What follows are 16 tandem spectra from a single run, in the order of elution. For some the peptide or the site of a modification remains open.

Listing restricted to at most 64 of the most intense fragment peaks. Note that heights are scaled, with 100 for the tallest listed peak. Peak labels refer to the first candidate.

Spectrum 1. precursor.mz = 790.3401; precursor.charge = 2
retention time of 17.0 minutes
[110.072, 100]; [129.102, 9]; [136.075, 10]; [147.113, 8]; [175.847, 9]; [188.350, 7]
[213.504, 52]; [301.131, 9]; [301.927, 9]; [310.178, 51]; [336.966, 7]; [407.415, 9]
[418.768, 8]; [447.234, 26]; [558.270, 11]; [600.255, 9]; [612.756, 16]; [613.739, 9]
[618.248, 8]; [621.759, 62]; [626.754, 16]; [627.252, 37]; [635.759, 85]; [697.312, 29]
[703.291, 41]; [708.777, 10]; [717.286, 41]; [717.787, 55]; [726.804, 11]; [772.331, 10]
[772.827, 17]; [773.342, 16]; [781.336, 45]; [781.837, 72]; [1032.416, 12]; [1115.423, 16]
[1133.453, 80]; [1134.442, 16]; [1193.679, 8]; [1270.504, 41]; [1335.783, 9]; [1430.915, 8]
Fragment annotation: y1 +K at 147.11, y2 +Y at 310.18, y3 +H at 447.23, y12^2+ at 697.31, b5 at 558.27, b10 at 1032.42, b11 +T at 1133.45, b12 +H at 1270.50, b12^2+ at 635.76, b13^2+ +Y at 717.29, y1-H2O at 129.10, b11-H2O at 1115.42, b12-H2O^2+ at 626.75, b12-NH3^2+ at 627.25, b13-NH3^2+ at 708.78, parent-H2O^2+ at 781.34, parent-NH3^2+ at 781.84, int(HY) at 301.13, H immonium at 110.07, Y immonium at 136.08, b13^2+ iso1 at 717.79
Interpretation: GESQRCPNCGTHYK [highly likely, 90%]

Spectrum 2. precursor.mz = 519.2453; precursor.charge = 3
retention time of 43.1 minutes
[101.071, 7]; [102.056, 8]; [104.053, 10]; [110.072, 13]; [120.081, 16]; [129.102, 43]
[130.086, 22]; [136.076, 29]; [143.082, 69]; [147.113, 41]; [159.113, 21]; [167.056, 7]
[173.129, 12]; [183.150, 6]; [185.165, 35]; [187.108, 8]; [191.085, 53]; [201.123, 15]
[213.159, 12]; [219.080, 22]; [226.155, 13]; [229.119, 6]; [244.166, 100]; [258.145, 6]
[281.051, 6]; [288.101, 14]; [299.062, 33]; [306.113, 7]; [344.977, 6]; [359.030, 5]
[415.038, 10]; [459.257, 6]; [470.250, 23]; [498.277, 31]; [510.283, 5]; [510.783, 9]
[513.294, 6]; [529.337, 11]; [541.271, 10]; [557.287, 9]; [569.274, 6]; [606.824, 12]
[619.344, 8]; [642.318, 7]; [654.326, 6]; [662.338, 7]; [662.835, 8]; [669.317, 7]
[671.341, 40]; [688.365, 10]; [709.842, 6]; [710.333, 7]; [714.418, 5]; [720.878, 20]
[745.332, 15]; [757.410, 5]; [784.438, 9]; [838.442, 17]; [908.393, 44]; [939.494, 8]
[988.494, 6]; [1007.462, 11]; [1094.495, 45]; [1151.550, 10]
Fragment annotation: y1 +K at 147.11, y2 +P at 244.17, y7 at 784.44, y9 +CT at 988.49, y10 +Y at 1151.55, b2 +SM at 219.08, b3 +S at 306.11, y1-H2O at 129.10, y1-NH3 at 130.09, y2-H2O at 226.16, b3-H2O at 288.10, a2 at 191.09, int(PTRAD) at 541.27, M immonium at 104.05, Y immonium at 136.08
Interpretation: SMSVYCTPTRADPK [almost certain, 99%]

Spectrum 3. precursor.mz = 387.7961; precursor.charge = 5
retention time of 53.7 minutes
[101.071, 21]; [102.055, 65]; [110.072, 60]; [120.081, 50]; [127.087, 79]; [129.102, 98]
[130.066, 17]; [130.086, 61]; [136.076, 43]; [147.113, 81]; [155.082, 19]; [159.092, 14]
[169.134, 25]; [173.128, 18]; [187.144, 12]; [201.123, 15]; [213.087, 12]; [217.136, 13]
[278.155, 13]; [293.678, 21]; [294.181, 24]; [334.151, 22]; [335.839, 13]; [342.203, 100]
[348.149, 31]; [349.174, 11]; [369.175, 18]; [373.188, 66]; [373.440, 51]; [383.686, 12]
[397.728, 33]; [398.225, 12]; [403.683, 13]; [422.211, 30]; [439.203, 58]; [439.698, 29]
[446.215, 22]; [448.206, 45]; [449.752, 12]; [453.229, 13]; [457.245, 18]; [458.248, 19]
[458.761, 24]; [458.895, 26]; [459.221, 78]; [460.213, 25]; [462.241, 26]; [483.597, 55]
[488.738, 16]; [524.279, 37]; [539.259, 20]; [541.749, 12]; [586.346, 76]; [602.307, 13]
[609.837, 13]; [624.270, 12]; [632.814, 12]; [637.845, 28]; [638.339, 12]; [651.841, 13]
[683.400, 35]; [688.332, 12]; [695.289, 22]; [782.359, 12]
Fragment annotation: y1 +K at 147.11, y4 +PRW at 586.35, y4^2+ at 293.68, y5 +P at 683.40, y5^2+ at 342.20, b6 at 695.29, b6^2+ at 348.15, b8^2+ +VT at 448.21, y1-H2O at 129.10, y1-NH3 at 130.09, y7-H2O^2+ at 462.24, b8-H2O^2+ at 439.20, b9-H2O^2+ at 488.74, E immonium at 102.06, H immonium at 110.07, F immonium at 120.08, W immonium at 159.09
Interpretation: ASHDFHVTVEEPPRWK [highly likely, 90%]

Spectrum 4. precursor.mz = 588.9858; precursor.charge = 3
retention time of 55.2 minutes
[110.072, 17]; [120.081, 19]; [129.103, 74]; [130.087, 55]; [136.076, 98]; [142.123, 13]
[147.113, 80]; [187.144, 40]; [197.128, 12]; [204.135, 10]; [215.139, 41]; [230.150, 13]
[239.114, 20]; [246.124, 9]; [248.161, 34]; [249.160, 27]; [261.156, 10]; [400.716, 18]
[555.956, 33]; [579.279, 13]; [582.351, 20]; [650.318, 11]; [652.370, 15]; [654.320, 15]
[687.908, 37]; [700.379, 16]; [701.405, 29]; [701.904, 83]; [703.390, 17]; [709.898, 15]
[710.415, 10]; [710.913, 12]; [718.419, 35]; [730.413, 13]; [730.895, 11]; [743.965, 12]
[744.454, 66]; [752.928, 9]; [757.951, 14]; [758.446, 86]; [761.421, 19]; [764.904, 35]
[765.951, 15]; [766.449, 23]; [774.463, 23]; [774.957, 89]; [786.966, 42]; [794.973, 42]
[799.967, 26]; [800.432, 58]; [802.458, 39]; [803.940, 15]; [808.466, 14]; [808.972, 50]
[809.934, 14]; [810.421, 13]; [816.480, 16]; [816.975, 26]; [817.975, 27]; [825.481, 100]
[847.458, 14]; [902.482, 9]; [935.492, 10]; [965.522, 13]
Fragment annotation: y1 +K at 147.11, y7 at 800.43, y7^2+ at 400.72, y13^2+ at 730.41, y14^2+ +F at 803.94, y15^2+ +S at 847.46, b7 at 703.39, b8 +V at 802.46, b9 +Y at 965.52, y1-H2O at 129.10, y1-NH3 at 130.09, a8 at 774.46, int(PERVGD) at 654.32, F immonium at 120.08, Y immonium at 136.08
Interpretation: ASFLRAGVYPERVGDK [highly likely, 90%]

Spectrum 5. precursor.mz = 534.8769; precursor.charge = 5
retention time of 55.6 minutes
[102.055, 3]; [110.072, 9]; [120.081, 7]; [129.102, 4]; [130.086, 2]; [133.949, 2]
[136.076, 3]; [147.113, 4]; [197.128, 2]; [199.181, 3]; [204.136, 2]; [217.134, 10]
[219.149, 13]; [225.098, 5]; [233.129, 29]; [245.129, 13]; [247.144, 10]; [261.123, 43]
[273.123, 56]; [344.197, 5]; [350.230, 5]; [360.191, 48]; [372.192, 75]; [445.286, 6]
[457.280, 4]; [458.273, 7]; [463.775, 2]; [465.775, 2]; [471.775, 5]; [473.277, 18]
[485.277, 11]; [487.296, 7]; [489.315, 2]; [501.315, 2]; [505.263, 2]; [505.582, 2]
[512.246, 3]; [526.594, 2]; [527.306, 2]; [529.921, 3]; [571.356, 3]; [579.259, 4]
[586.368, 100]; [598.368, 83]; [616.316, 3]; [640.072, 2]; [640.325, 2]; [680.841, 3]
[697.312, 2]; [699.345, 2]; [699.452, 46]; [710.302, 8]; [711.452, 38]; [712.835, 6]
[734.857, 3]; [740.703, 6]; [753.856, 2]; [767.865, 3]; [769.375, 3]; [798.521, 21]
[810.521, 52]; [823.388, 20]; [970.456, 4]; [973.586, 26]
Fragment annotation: y1 +K at 147.11, y2 +G at 204.14, y10^2+ at 512.25, y15^2+ at 712.84, y16^2+ +L at 769.38, y22^3+ at 740.70, y1-H2O at 129.10, y1-NH3 at 130.09, b4-H2O^2+ at 217.13, a2 at 199.18, E immonium at 102.06, H immonium at 110.07, F immonium at 120.08
Interpretation: LLSHPFLSTHLGSSVARSGESSSEGK [about even, 60%]

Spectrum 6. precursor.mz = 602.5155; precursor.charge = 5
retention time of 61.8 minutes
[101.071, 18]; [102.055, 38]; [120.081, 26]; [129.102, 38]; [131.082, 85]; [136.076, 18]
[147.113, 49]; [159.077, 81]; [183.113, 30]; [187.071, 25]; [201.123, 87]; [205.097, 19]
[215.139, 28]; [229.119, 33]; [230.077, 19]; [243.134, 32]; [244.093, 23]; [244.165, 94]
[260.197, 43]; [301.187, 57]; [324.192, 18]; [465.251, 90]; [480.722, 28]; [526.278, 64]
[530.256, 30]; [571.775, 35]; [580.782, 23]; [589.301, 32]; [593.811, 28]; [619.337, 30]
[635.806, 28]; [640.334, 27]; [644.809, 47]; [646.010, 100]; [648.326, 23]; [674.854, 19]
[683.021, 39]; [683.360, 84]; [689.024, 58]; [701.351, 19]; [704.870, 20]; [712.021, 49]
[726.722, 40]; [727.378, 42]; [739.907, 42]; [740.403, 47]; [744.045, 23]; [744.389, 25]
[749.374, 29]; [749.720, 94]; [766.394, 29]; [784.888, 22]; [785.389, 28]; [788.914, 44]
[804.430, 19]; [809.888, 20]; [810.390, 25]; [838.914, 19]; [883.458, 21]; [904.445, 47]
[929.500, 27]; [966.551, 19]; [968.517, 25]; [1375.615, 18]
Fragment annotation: y1 +K at 147.11, y2 +L at 260.20, y10^2+ at 619.34, y11^2+ +Q at 683.36, y12^2+ +L at 739.91, y13^2+ +E at 804.43, b8^2+ at 480.72, b9^2+ +V at 530.26, b10^2+ +T at 580.78, b11^2+ +Q at 644.81, b12^2+ +L at 701.35, y1-H2O at 129.10, y11-NH3^2+ at 674.85, b10-H2O^2+ at 571.78, b11-H2O^2+ at 635.81, Q immonium at 101.07, E immonium at 102.06, Y immonium at 136.08, y12^2+ iso1 at 740.40
Interpretation: RAAMTEHYVTQLELQDLQERHQALK [highly likely, 90%]

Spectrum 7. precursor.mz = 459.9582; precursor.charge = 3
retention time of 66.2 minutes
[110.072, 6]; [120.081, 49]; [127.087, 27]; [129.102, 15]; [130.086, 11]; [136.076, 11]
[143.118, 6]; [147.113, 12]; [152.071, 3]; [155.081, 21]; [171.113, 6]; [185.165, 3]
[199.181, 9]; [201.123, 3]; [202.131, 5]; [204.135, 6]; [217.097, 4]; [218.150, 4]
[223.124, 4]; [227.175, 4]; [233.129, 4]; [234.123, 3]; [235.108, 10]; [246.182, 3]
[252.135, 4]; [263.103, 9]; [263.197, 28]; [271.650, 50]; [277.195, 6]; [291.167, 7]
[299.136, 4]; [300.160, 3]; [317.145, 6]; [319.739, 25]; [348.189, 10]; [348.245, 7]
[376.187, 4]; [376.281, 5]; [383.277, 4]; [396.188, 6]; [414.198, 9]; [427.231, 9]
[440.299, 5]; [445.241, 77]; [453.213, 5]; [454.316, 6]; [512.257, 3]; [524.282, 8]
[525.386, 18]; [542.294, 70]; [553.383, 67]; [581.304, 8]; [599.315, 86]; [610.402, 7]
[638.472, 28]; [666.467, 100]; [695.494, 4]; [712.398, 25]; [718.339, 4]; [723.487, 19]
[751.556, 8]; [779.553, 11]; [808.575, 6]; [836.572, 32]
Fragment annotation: y1 +K at 147.11, y2 +G at 204.14, y3 +S at 291.17, y4 +G at 348.19, y5 +P at 445.24, y5^2+ at 223.12, y6 +P at 542.29, y6^2+ at 271.65, y7 +G at 599.32, y7^2+ at 300.16, y8 +L at 712.40, b2 +LL at 227.18, b3 +R at 383.28, b4 +A at 454.32, b5 +V at 553.38, b5^2+ at 277.20, b6 +I at 666.47, b7 +L at 779.55, b8 +G at 836.57, y1-H2O at 129.10, y1-NH3 at 130.09, y5-H2O at 427.23, y6-H2O at 524.28, y7-H2O at 581.30, a2 at 199.18, a5 at 525.39, a6 at 638.47, a7 at 751.56, a8 at 808.58, int(GP-CO) at 127.09, int(AV-CO) at 143.12, int(GP) at 155.08, int(AV) at 171.11, int(GPP) at 252.14, int(PGSG) at 299.14, int(PPGSG) at 396.19, int(LRAV) at 440.30
Interpretation: LLRAVILGPPGSGK [almost certain, 99%]

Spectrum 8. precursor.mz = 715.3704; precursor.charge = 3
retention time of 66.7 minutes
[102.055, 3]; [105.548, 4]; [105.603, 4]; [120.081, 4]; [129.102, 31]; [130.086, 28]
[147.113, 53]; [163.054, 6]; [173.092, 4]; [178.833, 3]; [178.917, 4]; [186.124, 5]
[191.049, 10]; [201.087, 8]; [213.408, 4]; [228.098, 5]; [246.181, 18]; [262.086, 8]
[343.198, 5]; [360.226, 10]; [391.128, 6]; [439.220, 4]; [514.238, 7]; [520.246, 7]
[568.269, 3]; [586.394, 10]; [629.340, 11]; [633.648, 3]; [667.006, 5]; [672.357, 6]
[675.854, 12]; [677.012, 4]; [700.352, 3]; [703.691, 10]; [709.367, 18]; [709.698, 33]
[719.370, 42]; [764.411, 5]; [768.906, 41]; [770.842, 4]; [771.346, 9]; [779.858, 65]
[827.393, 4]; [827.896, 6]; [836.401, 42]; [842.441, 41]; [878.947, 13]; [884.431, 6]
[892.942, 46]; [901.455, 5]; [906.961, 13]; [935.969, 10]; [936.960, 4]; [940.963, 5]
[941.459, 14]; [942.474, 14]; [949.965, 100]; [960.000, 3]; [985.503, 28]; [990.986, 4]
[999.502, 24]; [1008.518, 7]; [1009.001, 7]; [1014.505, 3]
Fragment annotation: y1 +K at 147.11, y2 +V at 246.18, y3 +N at 360.23, y5 +LL at 586.39, y15^3+ at 629.34, y16^3+ +E at 672.36, b12^2+ at 779.86, b13^2+ +L at 836.40, b14^2+ +L at 892.94, b15^2+ +N at 949.97, b16^2+ +V at 999.50, y1-H2O at 129.10, y1-NH3 at 130.09, y3-NH3 at 343.20, b9-NH3^2+ at 568.27, b12-NH3^2+ at 771.35, b13-H2O^2+ at 827.39, b14-NH3^2+ at 884.43, b15-H2O^2+ at 940.96, b15-NH3^2+ at 941.46, b16-NH3^2+ at 990.99, a1 at 102.06, parent-H2O^3+ at 709.37, parent-NH3^3+ at 709.70, b13-H2O^2+ iso1 at 827.90
Interpretation: EEMARHLREYQDLLNVK [highly likely, 90%]

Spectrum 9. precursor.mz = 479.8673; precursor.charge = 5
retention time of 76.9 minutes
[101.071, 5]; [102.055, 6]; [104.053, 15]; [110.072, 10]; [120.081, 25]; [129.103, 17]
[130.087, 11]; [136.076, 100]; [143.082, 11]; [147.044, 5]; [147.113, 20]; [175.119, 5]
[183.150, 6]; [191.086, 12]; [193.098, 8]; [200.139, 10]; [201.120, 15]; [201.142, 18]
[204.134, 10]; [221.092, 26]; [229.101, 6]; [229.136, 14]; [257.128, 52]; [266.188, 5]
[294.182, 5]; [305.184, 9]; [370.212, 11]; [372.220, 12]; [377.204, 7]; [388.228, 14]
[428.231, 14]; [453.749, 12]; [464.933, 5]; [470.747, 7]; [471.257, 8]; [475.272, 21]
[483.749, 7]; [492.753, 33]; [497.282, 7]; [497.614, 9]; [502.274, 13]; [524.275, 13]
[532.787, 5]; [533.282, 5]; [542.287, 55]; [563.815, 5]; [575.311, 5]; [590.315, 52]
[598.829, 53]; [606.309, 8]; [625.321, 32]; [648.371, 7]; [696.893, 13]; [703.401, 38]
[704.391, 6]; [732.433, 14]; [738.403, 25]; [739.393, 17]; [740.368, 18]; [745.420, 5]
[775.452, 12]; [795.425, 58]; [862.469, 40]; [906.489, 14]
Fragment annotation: y1 +R at 175.12, y7^2+ at 428.23, y8^2+ +E at 492.75, y9^2+ +V at 542.29, y10^2+ +I at 598.83, y11^2+ +V at 648.37, y12^2+ +P at 696.89, y12^3+ at 464.93, y13^2+ +P at 745.42, y13^3+ at 497.28, b7 at 775.45, b7^2+ at 388.23, b8 +M at 906.49, b8^2+ at 453.75, b9^2+ +P at 502.27, y8-H2O^2+ at 483.75, y9-H2O^2+ at 533.28, y10-NH3^2+ at 590.32, int(PPV) at 294.18, Q immonium at 101.07, E immonium at 102.06, M immonium at 104.05, H immonium at 110.07, y13^3+ iso1 at 497.61
Interpretation: SPLHLVQMPPVIVETARSHQR [highly likely, 90%]

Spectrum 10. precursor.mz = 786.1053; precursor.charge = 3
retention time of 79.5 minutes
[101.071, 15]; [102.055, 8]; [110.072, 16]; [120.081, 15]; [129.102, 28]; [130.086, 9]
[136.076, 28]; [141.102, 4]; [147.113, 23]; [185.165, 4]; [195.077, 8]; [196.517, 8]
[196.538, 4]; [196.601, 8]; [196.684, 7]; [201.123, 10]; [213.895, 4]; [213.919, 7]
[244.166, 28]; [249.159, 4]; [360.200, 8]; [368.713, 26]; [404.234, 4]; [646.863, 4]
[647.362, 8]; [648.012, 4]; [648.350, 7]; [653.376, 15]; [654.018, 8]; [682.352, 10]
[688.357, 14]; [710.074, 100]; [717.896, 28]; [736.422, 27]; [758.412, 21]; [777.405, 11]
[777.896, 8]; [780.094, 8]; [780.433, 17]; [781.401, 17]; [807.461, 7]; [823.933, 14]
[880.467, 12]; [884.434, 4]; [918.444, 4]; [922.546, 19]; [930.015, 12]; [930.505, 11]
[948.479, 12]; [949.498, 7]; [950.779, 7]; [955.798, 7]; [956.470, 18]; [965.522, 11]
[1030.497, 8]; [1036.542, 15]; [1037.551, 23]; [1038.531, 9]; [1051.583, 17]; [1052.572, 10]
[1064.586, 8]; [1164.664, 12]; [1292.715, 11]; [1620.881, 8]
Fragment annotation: y7 at 736.42, y7^2+ at 368.71, y8 +A at 807.46, y8^2+ at 404.23, y10 +SA at 965.52, y11 +V at 1064.59, y13^2+ +LQ at 653.38, y14^2+ +E at 717.90, y16^2+ +PD at 823.93, y17^2+ +L at 880.47, y18^2+ +V at 930.02, y20^3+ +LR at 710.07, b8 at 922.55, b9 +E at 1051.58, b10 +L at 1164.66, b11 +Q at 1292.72, b11^2+ at 646.86, b15 at 1620.88, y7-NH3^2+ at 360.20, a2 at 201.12, parent-H2O^3+ at 780.09, parent-NH3^3+ at 780.43, Q immonium at 101.07, E immonium at 102.06
Interpretation: VELRVLPDELQVSAAPPGPRGR [highly likely, 90%]

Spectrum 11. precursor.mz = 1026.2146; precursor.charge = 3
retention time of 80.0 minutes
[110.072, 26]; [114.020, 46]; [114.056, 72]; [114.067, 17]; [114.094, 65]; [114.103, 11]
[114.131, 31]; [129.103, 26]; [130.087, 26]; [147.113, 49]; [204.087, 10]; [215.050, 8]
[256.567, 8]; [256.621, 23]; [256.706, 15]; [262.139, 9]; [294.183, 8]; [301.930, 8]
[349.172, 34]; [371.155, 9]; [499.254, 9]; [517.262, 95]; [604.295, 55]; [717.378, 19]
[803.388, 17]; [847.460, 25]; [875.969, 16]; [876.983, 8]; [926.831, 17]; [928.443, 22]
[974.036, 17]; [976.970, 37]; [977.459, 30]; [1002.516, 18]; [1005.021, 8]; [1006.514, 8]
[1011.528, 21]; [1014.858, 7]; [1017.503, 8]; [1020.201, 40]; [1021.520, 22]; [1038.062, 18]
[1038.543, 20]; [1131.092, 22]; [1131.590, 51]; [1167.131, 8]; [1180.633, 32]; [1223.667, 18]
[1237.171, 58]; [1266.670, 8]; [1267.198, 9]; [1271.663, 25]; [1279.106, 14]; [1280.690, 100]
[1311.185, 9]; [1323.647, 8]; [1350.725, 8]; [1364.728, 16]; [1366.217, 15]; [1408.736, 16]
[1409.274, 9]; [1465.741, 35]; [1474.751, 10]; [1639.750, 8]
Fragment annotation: y1 +K at 147.11, y2 +D at 262.14, y3 +S at 349.17, y5 +PA at 517.26, y6 +S at 604.30, y7 +L at 717.38, y10 +GEV at 1002.52, y26^2+ at 1311.19, b16^2+ at 847.46, b17^2+ +G at 875.97, b19^2+ +PV at 974.04, b20^2+ +Q at 1038.06, b22^2+ +GE at 1131.09, b23^2+ +V at 1180.63, b24^2+ +L at 1237.17, b25^2+ +S at 1280.69, b27^2+ +PA at 1364.73, y1-H2O at 129.10, y1-NH3 at 130.09, y5-H2O at 499.25, b25-H2O^2+ at 1271.66, parent-H2O^3+ at 1020.20, int(PASD) at 371.16, b22^2+ iso1 at 1131.59
Interpretation: GLERPQTWGRLTAAGVGPVQGEVLSPASDK [highly likely, 90%]

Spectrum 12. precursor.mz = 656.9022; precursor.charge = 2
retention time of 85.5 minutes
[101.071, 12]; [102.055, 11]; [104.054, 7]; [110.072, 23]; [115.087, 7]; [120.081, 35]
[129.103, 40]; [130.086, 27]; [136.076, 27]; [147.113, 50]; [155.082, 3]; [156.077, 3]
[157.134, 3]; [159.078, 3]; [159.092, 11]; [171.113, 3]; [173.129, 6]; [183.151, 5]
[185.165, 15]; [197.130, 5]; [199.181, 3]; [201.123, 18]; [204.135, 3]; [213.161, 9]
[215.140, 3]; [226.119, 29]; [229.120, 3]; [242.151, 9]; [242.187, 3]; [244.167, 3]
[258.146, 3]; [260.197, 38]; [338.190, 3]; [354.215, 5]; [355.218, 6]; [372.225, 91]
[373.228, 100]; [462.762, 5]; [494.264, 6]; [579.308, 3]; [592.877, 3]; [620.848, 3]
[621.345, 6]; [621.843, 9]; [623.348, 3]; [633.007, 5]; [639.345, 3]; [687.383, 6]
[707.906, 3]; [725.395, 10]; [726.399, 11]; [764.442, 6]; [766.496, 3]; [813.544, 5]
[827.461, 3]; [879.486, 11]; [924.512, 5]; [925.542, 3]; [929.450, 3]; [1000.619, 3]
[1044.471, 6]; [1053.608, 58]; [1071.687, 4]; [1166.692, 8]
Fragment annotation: y1 +K at 147.11, y2 +L at 260.20, y9 at 1000.62, y11^2+ +LA at 592.88, b3 +GAL at 242.15, b11 at 1053.61, b12 +L at 1166.69, y1-H2O at 129.10, y1-NH3 at 130.09, y2-H2O at 242.19, a2 at 101.07
Interpretation: GALATLRAALDLK [highly likely, 90%]

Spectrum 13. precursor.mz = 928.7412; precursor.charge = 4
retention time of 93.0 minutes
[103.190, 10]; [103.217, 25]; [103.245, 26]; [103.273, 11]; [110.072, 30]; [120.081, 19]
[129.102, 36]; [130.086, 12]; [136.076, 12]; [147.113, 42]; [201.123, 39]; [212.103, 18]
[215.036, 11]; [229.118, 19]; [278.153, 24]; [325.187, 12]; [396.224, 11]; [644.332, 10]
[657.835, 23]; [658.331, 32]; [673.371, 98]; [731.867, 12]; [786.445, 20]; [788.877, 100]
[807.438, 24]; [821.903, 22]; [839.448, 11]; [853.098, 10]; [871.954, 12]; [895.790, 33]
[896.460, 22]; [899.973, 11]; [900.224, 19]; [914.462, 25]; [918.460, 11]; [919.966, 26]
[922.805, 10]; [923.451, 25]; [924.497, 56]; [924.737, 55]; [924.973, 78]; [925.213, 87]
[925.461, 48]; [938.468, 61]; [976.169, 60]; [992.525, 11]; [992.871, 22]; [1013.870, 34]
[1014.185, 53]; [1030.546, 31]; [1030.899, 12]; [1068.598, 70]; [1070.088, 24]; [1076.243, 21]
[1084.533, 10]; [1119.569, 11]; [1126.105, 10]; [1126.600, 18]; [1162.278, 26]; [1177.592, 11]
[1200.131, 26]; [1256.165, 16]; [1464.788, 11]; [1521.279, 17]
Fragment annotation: y1 +K at 147.11, y2 +M at 278.15, y6 at 673.37, y7 +I at 786.45, y19^2+ at 1068.60, y20^2+ +D at 1126.11, y26^3+ at 992.53, y29^4+ +EHL at 839.45, b2 +DI at 229.12, b10 at 1177.59, b11^2+ +H at 657.84, b13^2+ +FD at 788.88, b23^3+ at 895.79, b24^3+ +Q at 938.47, b25^3+ +L at 976.17, b26^3+ +I at 1013.87, y1-H2O at 129.10, y1-NH3 at 130.09, a2 at 201.12, parent-NH3^4+ at 924.50, int(PN) at 212.10, int(IPN) at 325.19, int(PNLA) at 396.22, H immonium at 110.07, F immonium at 120.08, b11^2+ iso1 at 658.33, y20^2+ iso1 at 1126.60
Interpretation: DIEEHLQRVGHFDPVTRSPLTQEQLIPNLAMK [highly likely, 90%]

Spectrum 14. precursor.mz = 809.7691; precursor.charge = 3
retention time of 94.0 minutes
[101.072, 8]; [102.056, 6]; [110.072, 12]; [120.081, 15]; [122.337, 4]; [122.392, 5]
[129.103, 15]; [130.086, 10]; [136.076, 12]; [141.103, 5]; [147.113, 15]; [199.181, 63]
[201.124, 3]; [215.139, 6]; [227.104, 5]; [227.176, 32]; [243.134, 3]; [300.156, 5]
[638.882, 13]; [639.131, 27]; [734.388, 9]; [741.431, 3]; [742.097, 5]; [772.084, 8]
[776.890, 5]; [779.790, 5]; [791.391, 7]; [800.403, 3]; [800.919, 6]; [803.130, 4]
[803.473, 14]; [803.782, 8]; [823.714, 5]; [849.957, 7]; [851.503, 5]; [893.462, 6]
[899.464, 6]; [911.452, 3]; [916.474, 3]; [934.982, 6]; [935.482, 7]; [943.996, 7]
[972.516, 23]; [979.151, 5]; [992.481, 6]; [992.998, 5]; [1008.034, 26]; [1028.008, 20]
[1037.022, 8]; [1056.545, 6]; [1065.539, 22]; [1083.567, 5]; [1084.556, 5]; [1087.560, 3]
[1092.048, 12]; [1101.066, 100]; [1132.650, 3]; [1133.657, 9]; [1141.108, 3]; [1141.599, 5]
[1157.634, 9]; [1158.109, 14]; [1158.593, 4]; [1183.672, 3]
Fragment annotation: y1 +K at 147.11, y9 at 1087.56, y14^2+ at 849.96, y15^2+ +S at 893.46, y16^2+ +T at 944.00, y17^2+ +G at 972.52, y18^2+ +A at 1008.03, y19^2+ +D at 1065.54, y20^2+ +A at 1101.07, b2 +II at 227.18, b20^2+ at 1083.57, b21^2+ +D at 1141.11, y1-H2O at 129.10, y1-NH3 at 130.09, y6-H2O at 741.43, y16-H2O^2+ at 934.98, y16-NH3^2+ at 935.48, y19-H2O^2+ at 1056.55, y20-H2O^2+ at 1092.05, a2 at 199.18, int(LE-CO) at 215.14, int(LE) at 243.13, int(IAD) at 300.16, Q immonium at 101.07, E immonium at 102.06
Interpretation: IIADAGTSVRNLEQEADRLIDK [highly likely, 90%]

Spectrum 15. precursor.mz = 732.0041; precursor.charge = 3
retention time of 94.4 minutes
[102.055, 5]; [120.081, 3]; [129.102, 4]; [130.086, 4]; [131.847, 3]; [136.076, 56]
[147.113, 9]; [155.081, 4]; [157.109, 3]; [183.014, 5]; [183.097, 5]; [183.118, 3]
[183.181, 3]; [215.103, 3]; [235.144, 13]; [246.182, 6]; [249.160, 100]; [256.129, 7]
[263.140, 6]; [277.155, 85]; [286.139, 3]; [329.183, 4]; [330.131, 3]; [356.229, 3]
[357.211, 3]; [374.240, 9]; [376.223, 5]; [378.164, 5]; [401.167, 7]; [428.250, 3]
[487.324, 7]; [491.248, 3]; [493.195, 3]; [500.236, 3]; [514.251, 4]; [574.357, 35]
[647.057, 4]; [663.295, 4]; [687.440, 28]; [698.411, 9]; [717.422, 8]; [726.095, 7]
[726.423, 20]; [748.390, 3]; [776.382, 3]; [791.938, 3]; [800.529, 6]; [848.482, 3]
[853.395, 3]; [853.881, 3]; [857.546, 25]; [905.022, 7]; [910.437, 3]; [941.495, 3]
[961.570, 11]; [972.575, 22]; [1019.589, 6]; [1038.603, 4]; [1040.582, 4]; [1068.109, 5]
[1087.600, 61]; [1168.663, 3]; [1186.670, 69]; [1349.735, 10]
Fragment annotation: y1 +K at 147.11, y14^2+ at 853.40, y1-H2O at 129.10, y1-NH3 at 130.09, E immonium at 102.06, F immonium at 120.08, Y immonium at 136.08
Interpretation: [Gln->pyro-Glu]-QTYLEEMHLEDATRFCPK [about even, 50%]

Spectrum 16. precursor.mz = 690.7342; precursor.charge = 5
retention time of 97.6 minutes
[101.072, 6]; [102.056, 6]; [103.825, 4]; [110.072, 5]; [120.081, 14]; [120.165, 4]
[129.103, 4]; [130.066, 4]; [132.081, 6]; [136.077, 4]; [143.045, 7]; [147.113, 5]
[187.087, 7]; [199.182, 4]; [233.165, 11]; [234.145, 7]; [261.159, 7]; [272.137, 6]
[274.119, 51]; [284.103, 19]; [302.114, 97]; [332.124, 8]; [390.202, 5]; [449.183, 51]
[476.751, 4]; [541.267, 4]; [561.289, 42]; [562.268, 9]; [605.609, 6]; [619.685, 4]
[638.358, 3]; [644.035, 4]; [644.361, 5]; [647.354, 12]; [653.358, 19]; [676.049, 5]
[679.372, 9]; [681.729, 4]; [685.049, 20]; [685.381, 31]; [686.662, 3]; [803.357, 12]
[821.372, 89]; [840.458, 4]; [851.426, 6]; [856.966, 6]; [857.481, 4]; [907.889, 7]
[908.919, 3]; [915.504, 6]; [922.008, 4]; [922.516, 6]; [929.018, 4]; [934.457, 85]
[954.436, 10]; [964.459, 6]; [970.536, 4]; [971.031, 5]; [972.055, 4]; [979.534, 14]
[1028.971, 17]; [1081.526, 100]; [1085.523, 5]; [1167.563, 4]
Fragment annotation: y1 +K at 147.11, y7 at 851.43, y8 +C at 954.44, y10 +NV at 1167.56, b2 +RD at 272.14, b16^3+ at 605.61, b17^2+ +L at 964.46, b18^2+ +E at 1028.97, b19^2+ +L at 1085.52, y1-H2O at 129.10, Q immonium at 101.07, E immonium at 102.06, H immonium at 110.07, F immonium at 120.08, Y immonium at 136.08
Interpretation: RDPHLACVAYERGQCDLELINVCNENSLFK [highly likely, 90%]

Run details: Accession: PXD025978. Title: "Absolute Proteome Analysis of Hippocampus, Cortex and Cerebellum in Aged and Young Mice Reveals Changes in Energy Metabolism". Sample source (organism): Mus musculus. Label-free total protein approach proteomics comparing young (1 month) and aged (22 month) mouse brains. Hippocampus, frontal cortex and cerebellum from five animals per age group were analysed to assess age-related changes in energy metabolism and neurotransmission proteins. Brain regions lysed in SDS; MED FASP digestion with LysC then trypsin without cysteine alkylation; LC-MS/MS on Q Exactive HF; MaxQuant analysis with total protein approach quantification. Enzymatic digestion was performed using trypsin. The mass spectrometer used was Q Exactive HF, with HCD as the fragmentation method.